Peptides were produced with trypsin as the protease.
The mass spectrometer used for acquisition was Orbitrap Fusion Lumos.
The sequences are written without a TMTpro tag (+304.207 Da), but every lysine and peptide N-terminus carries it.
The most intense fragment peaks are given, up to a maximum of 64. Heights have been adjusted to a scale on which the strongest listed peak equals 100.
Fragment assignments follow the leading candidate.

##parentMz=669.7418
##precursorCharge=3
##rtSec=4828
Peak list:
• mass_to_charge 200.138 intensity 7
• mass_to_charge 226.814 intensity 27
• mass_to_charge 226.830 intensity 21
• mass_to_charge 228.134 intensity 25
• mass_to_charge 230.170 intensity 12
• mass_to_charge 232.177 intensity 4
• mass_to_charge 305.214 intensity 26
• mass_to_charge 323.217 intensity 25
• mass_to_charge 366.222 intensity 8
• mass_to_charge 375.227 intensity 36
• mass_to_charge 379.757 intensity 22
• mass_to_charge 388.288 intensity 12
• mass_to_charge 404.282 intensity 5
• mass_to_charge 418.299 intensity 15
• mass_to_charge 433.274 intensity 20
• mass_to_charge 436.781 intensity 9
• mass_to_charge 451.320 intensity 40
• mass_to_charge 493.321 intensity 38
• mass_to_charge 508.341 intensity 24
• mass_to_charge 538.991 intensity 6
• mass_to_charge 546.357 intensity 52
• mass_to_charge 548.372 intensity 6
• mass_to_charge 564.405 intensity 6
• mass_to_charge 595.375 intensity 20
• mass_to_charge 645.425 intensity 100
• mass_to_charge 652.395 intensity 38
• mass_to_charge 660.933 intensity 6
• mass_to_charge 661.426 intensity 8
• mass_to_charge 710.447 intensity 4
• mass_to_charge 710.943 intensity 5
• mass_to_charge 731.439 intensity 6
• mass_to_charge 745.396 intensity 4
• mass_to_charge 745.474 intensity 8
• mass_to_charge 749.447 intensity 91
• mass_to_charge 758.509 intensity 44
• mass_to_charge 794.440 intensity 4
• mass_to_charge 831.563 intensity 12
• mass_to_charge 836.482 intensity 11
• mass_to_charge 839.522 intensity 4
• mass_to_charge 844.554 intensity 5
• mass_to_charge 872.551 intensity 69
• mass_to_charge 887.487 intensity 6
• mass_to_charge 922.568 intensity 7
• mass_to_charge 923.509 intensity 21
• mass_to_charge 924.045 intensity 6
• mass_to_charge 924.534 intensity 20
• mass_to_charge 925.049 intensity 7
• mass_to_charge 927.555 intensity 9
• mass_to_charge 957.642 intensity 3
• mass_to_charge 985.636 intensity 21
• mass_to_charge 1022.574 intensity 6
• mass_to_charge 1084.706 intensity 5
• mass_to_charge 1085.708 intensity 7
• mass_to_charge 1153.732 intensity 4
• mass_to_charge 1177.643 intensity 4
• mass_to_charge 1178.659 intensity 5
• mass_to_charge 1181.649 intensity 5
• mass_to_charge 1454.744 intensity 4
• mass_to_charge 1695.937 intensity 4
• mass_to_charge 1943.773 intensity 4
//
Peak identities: {"y1": 451.320, "y2": 508.341, "y3": 595.375, "y4": 652.395, "y5": 749.447, "y5++": 375.227, "y6": 836.482, "y7": 923.509, "y8": 1022.574, "y12++": 731.439, "b1": 433.274, "b2": 546.357, "b3": 645.425, "b4": 758.509, "b5": 872.551, "b6": 985.636, "b7": 1084.706, "y5-H2O++": 366.222, "b8-H2O": 1153.732, "a5": 844.554, "a6": 957.642, "int. LN-CO": 200.138, "int. LN": 228.134, "intact tag": 305.214}
Call: QLVLNLVSSPGSGK
Estimated probability: 99%
PTMs: only the fixed ones | Molecular formula: C77[13C]14H157N19[15N]4O26 | Theoretical neutral mass: 2006.2021 Da | Precursor error: +0.7 ppm | Explained intensity: 66% | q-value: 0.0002 | Observed mass: 2006.204 Da